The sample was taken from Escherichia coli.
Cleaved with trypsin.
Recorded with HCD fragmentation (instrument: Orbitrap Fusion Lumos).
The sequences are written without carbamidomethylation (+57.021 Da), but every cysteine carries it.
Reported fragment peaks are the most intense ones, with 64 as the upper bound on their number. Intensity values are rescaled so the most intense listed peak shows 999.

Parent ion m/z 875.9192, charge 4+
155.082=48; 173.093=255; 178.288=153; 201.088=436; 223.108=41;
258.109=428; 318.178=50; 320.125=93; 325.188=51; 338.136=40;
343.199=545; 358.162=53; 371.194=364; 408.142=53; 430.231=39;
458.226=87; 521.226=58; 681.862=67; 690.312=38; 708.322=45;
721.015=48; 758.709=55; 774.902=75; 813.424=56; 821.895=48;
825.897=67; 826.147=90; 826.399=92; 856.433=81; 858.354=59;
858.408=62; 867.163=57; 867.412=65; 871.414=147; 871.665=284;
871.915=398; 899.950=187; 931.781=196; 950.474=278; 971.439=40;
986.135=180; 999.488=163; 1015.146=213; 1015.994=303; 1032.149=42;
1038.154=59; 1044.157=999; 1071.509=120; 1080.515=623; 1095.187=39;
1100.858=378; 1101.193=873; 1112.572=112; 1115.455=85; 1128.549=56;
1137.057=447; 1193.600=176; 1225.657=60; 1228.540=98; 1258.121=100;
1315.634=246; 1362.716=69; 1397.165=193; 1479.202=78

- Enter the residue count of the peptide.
  A total of 31 residues.

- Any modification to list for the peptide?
  No, none.

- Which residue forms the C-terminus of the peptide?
  K (lysine).

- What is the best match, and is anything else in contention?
  AEGISSYYDELIEMTSYWHLLGEGTHTVNGK
Confidence: confident, 99%
Next best: none in contention

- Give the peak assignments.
  318.178: y(3) +NGK; 813.424: y(8); 999.488: y(10) +GE; 1112.572: y(11) +L; 1225.657: y(12) +L; 1362.716: y(13) +H; 681.862: y(13)++; 774.902: y(14)++ +W; 856.433: y(15)++ +Y; 899.950: y(16)++ +S; 950.474: y(17)++ +T; 1015.994: y(18)++ +M; 1080.515: y(19)++ +E; 1137.057: y(20)++ +I; 1193.600: y(21)++ +L; 1258.121: y(22)++ +E; 1315.634: y(23)++ +D; 1397.165: y(24)++ +Y; 931.781: y(24)+++; 986.135: y(25)+++ +Y; 1015.146: y(26)+++ +S; 1044.157: y(27)+++ +S; 1100.858: y(29)+++ +GI; 825.897: y(29)++++; 201.088: b(2) +AE; 258.109: b(3) +G; 371.194: b(4) +I; 458.226: b(5) +S; 708.322: b(7) +SY; 1115.455: b(10) +YDE; 1228.540: b(11) +L; 1071.509: y(19)-H2O++; 1128.549: y(20)-NH3++; 690.312: b(7)-H2O; 173.093: a(2); 343.199: a(4); 430.231: a(5); 871.414: precursor-H2O++++; 871.665: precursor-NH3++++; 320.125: internal SSY-H2O; 338.136: internal SSY; 358.162: internal DEL; 408.142: internal YDE; 521.226: internal YDEL; 826.147: y(29)++++ isotope; 826.399: y(29)++++ 2nd isotope; 871.915: precursor-NH3++++ isotope; 1101.193: y(29)+++ isotope